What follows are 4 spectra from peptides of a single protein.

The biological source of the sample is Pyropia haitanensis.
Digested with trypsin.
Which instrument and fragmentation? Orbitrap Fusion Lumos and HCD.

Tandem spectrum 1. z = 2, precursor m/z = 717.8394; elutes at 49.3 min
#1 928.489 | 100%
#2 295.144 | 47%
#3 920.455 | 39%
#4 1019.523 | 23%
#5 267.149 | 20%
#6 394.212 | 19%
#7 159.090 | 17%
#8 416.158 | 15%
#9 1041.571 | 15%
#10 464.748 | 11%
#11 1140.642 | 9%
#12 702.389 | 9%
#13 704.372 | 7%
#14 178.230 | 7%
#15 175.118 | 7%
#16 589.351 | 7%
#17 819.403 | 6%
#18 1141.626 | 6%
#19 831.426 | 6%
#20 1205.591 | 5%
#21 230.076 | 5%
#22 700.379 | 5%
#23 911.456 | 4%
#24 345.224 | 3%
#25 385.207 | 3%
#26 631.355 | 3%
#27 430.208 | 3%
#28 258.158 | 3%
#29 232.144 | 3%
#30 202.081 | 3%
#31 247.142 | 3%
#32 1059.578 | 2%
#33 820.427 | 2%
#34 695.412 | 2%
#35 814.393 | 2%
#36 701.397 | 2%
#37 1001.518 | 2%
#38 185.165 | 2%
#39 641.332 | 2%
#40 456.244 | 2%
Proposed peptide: NDWVTDDMILGR
Reliability: almost certain, 99%
Ions assigned:
y1+ 175.118
y2+ 232.144
y3+ 345.224
y5+ 589.351
y6+ 704.372
y7+ 819.403
y8+ 920.455
y9+ 1019.523
y10+ 1205.591
b2+ 230.076
b3+ 416.158
y9-H2O+ 1001.518
a2+ 202.081
imm. W 159.090
Likely co-fragmented peptide: FFVLPEATNQLR/2 at m/z 717.89, with b2+ 295.144, b3+ 394.212, y5+ 631.355, y6+ 702.389, y8+ 928.489, y9+ 1041.571, y10+ 1140.642

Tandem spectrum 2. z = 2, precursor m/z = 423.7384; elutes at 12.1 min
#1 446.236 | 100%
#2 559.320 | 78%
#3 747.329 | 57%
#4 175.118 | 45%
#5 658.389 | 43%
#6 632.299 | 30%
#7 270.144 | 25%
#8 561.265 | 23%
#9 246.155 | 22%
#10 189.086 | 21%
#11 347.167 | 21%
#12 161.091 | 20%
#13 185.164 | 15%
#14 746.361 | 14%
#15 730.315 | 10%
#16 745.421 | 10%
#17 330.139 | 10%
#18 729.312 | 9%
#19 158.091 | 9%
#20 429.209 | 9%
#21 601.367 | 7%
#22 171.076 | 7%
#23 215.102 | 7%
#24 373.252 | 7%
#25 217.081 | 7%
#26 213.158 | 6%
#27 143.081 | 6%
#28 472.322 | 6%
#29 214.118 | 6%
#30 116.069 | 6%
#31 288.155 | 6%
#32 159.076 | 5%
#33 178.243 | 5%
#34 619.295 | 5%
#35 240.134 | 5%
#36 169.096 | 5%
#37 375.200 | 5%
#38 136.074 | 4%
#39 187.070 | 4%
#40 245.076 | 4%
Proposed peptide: TSVIVGDR
Reliability: almost certain, 99%
Ions assigned:
y1+ 175.118
y3+ 347.167
y4+ 446.236
y5+ 559.320
y6+ 658.389
y7+ 745.421
b2+ 189.086
b3+ 288.155
y1-NH3+ 158.091
y3-NH3+ 330.139
y4-NH3+ 429.209
b2-H2O+ 171.076
b3-H2O+ 270.144
a2+ 161.091
int(VI-CO) 185.164
int(VI) 213.158

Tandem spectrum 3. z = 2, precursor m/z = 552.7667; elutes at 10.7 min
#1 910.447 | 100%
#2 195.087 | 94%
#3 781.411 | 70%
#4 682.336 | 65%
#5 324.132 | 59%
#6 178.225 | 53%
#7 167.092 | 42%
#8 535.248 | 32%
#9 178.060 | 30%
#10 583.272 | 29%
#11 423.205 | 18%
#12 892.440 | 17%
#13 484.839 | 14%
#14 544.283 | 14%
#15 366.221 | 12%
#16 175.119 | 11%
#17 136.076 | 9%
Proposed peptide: GHEVVMYNR
Reliability: almost certain, 99%
Ions assigned:
y1+ 175.119
y4+ 583.272
y5+ 682.336
y6+ 781.411
y7+ 910.447
b2+ 195.087
b3+ 324.132
b4+ 423.205
y7-H2O+ 892.440
a2+ 167.092
imm. Y 136.076

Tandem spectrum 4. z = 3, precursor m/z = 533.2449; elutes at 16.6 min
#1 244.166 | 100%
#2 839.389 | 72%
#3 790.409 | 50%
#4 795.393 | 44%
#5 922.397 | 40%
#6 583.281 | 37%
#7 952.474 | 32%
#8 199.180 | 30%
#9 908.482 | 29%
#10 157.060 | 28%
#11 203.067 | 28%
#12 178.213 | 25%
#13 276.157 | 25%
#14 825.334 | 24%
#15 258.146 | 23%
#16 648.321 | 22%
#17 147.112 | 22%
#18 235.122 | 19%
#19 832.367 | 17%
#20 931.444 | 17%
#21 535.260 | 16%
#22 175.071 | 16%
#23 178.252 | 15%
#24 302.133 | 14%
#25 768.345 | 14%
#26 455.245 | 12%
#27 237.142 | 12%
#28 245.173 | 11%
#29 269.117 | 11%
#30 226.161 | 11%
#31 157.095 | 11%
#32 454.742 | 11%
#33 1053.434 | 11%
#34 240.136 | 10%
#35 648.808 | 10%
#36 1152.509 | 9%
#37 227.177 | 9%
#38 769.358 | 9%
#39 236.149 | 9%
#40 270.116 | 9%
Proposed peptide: SDVMPHVEGDATDPK
Reliability: almost certain, 99%
Ions assigned:
y1+ 147.112
y2+ 244.166
y8+ 832.367
y9+ 931.444
y11++ 583.281
y12++ 648.808
b2+ 203.067
b3+ 302.133
a2+ 175.071

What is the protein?
Uncharacterized protein (I4F81_000227, A0ACC3BI61, Pyropia yezoensis).

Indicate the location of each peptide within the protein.
GHEVVMYNR (370-378), TSVIVGDR (405-412), SDVMPHVEGDATDPK (468-482), NDWVTDDMILGR (664-675).

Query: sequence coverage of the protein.
44 of 675 amino acid residues (7%).